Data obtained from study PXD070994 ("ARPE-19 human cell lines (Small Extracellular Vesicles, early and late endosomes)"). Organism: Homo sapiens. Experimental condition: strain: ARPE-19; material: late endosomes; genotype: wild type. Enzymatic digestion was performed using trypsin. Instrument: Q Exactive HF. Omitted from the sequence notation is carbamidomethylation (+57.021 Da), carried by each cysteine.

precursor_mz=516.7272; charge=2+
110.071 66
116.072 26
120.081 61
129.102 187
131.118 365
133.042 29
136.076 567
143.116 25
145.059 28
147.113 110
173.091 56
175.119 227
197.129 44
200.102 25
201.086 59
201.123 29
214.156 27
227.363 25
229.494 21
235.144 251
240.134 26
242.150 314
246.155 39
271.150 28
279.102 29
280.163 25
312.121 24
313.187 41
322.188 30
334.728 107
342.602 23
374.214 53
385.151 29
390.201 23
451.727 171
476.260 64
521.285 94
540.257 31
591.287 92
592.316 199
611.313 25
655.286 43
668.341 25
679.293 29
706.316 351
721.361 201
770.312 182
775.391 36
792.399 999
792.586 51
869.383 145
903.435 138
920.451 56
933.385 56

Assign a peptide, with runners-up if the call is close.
{"VYDDM[+15.9949]AFR": 0.99}

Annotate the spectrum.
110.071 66 unassigned
116.072 26 unassigned
120.081 61 imm F
129.102 187 unassigned
131.118 365 unassigned
133.042 29 unassigned
136.076 567 imm Y
143.116 25 unassigned
145.059 28 unassigned
147.113 110 unassigned
173.091 56 unassigned
175.119 227 y1
197.129 44 unassigned
200.102 25 unassigned
201.086 59 unassigned
201.123 29 unassigned
214.156 27 unassigned
227.363 25 unassigned
229.494 21 unassigned
235.144 251 a2
240.134 26 unassigned
242.150 314 unassigned
246.155 39 unassigned
271.150 28 unassigned
279.102 29 unassigned
280.163 25 unassigned
312.121 24 unassigned
313.187 41 unassigned
322.188 30 y2
334.728 107 unassigned
342.602 23 unassigned
374.214 53 unassigned
385.151 29 unassigned
390.201 23 unassigned
451.727 171 unassigned
476.260 64 y4-CH4SO
521.285 94 unassigned
540.257 31 y4
591.287 92 y5-CH4SO
592.316 199 unassigned
611.313 25 unassigned
655.286 43 y5
668.341 25 unassigned
679.293 29 unassigned
706.316 351 y6-CH4SO
721.361 201 unassigned
770.312 182 y6
775.391 36 unassigned
792.399 999 unassigned
792.586 51 unassigned
869.383 145 y7-CH4SO
903.435 138 unassigned
920.451 56 unassigned
933.385 56 y7

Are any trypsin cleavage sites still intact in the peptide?
Missed cleavages: none.

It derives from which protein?
Putative lipid scramblase CLPTM1 (CLPTM1, O96005), residues 470 to 477.

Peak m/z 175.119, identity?
The ion y1 gives the peak at m/z 175.119; it corresponds to the last residue (R), charge 1+.